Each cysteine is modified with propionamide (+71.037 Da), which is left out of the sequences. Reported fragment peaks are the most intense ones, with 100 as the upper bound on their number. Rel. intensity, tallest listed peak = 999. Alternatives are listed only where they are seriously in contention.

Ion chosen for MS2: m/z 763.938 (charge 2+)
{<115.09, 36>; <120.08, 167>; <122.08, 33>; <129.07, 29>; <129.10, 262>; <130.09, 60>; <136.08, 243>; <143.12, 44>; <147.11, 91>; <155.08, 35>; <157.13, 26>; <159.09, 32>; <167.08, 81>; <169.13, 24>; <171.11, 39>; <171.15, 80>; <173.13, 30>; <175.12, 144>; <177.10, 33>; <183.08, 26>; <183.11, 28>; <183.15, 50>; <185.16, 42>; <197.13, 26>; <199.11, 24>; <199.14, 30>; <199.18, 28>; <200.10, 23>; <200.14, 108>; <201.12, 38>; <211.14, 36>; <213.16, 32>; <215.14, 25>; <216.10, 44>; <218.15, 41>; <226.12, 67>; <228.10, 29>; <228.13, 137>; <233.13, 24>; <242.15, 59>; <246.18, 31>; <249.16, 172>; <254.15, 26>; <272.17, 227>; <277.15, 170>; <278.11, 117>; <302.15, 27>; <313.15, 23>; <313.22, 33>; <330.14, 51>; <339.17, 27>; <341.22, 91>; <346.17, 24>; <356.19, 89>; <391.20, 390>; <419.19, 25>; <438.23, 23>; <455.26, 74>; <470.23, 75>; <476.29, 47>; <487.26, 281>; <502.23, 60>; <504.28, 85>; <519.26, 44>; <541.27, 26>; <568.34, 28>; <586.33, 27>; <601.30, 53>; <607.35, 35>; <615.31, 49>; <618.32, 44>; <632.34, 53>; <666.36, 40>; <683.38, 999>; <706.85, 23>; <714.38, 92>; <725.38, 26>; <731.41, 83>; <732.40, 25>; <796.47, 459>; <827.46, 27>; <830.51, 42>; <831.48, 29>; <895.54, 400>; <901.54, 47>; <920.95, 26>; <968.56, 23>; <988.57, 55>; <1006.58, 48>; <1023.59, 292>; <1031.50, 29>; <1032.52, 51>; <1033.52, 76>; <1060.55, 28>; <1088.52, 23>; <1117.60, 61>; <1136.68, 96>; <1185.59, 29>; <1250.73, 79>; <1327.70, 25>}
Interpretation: IYNLQVIPVPTNR
Est. probability: 0.65
Alternative assignments: IYNLQVLPVPTNR 0.35
Precursor neutral mass: 1525.861 Da
Peak annotations under the best match: 175.12 -> y_1, 487.26 -> y_4, 586.33 -> y_5, 683.38 -> y_6, 796.47 -> y_7, 895.54 -> y_8, 1023.59 -> y_9, 1136.68 -> y_10, 1250.73 -> y_11, 277.15 -> b_2, 391.20 -> b_3, 504.28 -> b_4, 632.34 -> b_5, 731.41 -> b_6, 470.23 -> y_4-17, 666.36 -> y_6-17, 615.31 -> b_5-17, 714.38 -> b_6-17, 249.16 -> a_2, 169.13 -> internal-PV-28, 171.11 -> internal-PT-28, 183.15 -> internal-IP-28, 185.16 -> internal-VI-28, 197.13 -> internal-PV, 199.11 -> internal-PT, 200.14 -> internal-NL-28, 211.14 -> internal-IP, 213.16 -> internal-VI, 216.10 -> internal-TN, 228.13 -> internal-NL, 242.15 -> internal-LQ, 278.11 -> internal-YN, 313.15 -> internal-PTN, 341.22 -> internal-LQV, 356.19 -> internal-NLQ, 455.26 -> internal-NLQV, 519.26 -> internal-YNLQ, 136.08 -> immonium Y

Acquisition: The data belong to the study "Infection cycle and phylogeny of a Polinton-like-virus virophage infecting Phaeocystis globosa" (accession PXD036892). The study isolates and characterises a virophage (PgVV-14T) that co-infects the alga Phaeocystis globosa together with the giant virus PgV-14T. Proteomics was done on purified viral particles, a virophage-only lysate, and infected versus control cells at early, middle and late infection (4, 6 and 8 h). The sample: method: Q Exactive HF. Digestion protease: trypsin. Fragmentation type: HCD.